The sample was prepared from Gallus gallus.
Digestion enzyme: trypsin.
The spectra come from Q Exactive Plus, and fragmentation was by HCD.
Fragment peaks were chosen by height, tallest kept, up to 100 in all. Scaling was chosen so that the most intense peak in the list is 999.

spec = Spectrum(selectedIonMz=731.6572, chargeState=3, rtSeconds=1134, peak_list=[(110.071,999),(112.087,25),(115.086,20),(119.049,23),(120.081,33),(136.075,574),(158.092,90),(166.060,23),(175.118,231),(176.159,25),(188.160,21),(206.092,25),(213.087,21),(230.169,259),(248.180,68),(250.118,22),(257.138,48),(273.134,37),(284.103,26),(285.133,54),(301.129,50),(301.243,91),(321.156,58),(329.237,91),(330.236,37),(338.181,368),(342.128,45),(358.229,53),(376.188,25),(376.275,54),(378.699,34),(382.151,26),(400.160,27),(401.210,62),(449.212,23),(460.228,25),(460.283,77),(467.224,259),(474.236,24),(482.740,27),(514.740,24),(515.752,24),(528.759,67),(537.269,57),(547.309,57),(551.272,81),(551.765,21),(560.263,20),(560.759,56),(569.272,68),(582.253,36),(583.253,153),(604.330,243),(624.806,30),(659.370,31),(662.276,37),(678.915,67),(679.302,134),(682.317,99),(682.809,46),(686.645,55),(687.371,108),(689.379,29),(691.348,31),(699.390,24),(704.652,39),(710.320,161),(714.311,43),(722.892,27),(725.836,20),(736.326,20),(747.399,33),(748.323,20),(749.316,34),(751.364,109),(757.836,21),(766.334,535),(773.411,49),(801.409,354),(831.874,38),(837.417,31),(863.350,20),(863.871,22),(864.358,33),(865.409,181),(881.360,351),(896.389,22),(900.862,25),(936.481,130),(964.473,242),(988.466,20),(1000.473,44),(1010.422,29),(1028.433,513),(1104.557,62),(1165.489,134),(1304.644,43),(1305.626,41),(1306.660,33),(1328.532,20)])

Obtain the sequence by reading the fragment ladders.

With m/z 731.6572 and charge 3+, the precursor has a neutral mass of 2191.950 Da.

y series, C-terminal end first, starting from the mass of water plus a proton (19.018):
y1 175.118: +156.100 = R
y2 338.181: +163.063 = Y
y3 467.224: +129.043 = E
y4 582.253: +115.029 = D
y5 679.302: +97.049 = P
y6 766.334: +87.032 = S
y7 881.360: +115.026 = D
y8 1028.433: +147.073 = F
y9 1165.489: +137.056 = H
Intact peptide (MH+) less the final y ion: 1027.47 = residues not identified by this step

Reading the b ions from the N-terminus, with a proton (1.007) as the start:
b1 329.237: +328.230 = V with the terminal +229.16
b2 460.283: +131.046 = M
b3 547.309: +87.026 = S
b4 604.330: +57.021 = G
b5 751.364: +147.034 = M(+15.99)
b6 865.409: +114.045 = N

The complement of y 1165.489 lies 163.07 from b 865.409: Y

Match: (tmt)-VMSGM(ox)NYHFDSPDEYR, calculated mass 2191.951 Da.

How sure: 99%
Ions assigned: 110.07 is Imm-H, 112.09 is Imm-R-NH3, 120.08 is Imm-F, 136.08 is Imm-Y, 158.09 is y1-NH3, 175.12 is y1, 213.09 is PD internal, 230.17 is tag ion, 257.14 is HF-CO internal, 273.13 is YH-CO internal, 285.13 is HF internal, 301.13 is YH internal, 301.24 is a1, 321.16 is y2-NH3, 329.24 is b1, 338.18 is y2, 342.13 is PDE internal, 400.16 is HFD internal, 449.21 is y3-H2O, 460.28 is b2, 467.22 is y3, 547.31 is b3, 582.25 is y4, 583.25 is y9^2, 604.33 is b4, 662.28 is y5-NH3, 679.30 is y5, 687.37 is b5-CH4SO, 710.32 is precursor-CH4SO^3, 714.31 is b10^2, 748.32 is y6-H2O, 751.36 is b5, 757.84 is b11^2, 766.33 is y6, 801.41 is b6-CH4SO, 837.42 is a6, 863.35 is y7-H2O, 863.87 is b13^2, 865.41 is b6, 881.36 is y7, 964.47 is b7-CH4SO, 1010.42 is y8-H2O, 1028.43 is y8, 1165.49 is y9